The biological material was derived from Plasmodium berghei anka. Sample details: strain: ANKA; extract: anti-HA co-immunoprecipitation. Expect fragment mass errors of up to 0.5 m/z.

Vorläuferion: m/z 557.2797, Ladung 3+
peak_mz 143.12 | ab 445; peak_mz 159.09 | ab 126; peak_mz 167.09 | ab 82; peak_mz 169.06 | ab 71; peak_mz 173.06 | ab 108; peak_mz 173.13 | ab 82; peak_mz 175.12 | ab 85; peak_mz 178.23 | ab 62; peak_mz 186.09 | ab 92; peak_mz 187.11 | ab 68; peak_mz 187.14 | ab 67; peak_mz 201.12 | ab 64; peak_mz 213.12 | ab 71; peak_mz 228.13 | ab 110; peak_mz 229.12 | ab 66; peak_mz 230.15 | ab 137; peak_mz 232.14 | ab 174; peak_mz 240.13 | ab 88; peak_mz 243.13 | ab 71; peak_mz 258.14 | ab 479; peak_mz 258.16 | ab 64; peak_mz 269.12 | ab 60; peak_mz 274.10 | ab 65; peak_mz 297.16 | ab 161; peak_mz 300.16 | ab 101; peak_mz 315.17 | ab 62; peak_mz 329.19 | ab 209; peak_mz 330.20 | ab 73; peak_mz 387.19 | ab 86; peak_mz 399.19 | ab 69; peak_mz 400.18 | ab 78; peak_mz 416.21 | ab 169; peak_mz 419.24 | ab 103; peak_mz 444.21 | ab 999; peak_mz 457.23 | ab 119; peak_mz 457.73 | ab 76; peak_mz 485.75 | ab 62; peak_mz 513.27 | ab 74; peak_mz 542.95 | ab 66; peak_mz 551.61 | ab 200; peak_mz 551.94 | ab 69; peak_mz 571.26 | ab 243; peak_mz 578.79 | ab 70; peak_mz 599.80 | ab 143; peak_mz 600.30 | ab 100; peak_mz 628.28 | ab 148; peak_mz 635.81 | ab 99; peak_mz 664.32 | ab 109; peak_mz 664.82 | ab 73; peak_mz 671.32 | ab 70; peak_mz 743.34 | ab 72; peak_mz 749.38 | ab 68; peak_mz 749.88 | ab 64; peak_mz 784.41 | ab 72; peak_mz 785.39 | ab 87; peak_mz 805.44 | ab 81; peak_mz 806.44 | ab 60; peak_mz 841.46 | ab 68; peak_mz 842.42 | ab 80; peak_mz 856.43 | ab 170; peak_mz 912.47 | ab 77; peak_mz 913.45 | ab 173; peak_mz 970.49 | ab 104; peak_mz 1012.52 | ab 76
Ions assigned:
m/z 571.26: y11-H3PO4++
m/z 551.61: p-H2O+++
m/z 913.45: y9-H3PO4
m/z 628.28: y12-H3PO4++ or b12-H3PO4++
m/z 230.15: b2
m/z 159.09: b3++
m/z 457.23: y9-H3PO4++
m/z 300.16: b3-NH3 or y3-H2O
m/z 600.30: y6-H3PO4
m/z 186.09: y2-H2O
m/z 785.39: y7
m/z 387.19: y4-H3PO4 or b7++
m/z 243.13: y4++
m/z 213.12: b2-NH3
Interpretation: TKSNDLILSNVS[+79.9663]NGK
Match confidence: 0.85
Runners-up: TKSNDLILS[+79.9663]NVSNGK - 0.15
These differ only in where the modification sits.
PTMs: phosphorylation on S12 | Formula: C66H117N20O28P | Monoisotopic mass: 1668.8084 Da | Explained intensity: 22% | Bonds covered: 4 of 14 | Neutral mass: 1668.817 Da